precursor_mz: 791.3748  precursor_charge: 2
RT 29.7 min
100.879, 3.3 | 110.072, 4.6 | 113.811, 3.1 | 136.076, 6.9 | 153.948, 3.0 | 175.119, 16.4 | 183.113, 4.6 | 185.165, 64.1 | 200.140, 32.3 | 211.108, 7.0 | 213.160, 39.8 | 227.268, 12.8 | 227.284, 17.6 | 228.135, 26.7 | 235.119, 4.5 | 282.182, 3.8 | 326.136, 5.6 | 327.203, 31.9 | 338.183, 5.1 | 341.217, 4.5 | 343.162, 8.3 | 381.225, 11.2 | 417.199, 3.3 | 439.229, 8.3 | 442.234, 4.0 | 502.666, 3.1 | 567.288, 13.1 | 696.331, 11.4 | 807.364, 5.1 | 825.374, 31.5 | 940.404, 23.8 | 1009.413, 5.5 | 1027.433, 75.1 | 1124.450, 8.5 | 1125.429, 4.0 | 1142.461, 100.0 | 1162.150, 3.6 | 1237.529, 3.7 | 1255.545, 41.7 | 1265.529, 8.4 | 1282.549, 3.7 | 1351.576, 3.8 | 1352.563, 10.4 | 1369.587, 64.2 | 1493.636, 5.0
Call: VLNLDSDEEQTYR
ID confidence: 99%
Mods: none; Molecular formula: C66H104N18O27; Theoretical neutral mass: 1580.7318 Da; Error: +2.0 ppm; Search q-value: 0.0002; Measured neutral mass: 1580.735 Da; Peptide ends: one end was not made by the enzyme
Marked peaks: 175.119 [y1], 338.183 [y2], 439.229 [y3], 567.288 [y4], 696.331 [y5], 825.374 [y6], 940.404 [y7], 1027.433 [y8], 1142.461 [y9], 1255.545 [y10], 1369.587 [y11], 213.160 [b2], 327.203 [b3], 807.364 [y6-H2O], 1124.450 [y9-H2O], 1125.429 [y9-NH3], 1237.529 [y10-H2O], 1351.576 [y11-H2O], 1352.563 [y11-NH3], 185.165 [a2], 200.140 [internal LN-CO], 228.135 [internal LN], 341.217 [internal LNL], 343.162 [internal NLD], 136.076 [imm(Y)]

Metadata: The sample was digested using trypsin. Fragmentation | HCD.